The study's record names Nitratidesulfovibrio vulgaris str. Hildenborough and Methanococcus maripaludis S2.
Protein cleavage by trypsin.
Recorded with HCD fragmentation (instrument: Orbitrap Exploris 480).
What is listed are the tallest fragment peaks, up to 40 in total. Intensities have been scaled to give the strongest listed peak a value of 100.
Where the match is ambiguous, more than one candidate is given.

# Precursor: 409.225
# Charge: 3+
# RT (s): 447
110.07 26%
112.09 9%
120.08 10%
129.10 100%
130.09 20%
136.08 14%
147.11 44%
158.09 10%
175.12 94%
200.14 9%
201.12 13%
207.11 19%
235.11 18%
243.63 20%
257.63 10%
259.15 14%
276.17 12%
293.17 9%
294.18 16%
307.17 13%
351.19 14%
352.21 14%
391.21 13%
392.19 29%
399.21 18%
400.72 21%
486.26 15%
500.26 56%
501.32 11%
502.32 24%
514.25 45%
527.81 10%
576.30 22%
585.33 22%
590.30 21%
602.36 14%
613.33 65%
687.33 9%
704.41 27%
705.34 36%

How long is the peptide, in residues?
It has 10 residues.

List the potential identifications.
RHGYVLTSHR
Conf.: 99%

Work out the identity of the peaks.
110.07 immonium H; 112.09 immonium R-NH3; 136.08 immonium Y; 158.09 y_1-NH3; 175.12 y_1; 257.63 b_4 2+; 307.17 b_5 2+; 351.19 b_3; 399.21 y_3; 486.26 a_4; 500.26 y_4; 514.25 b_4; 613.33 p 2+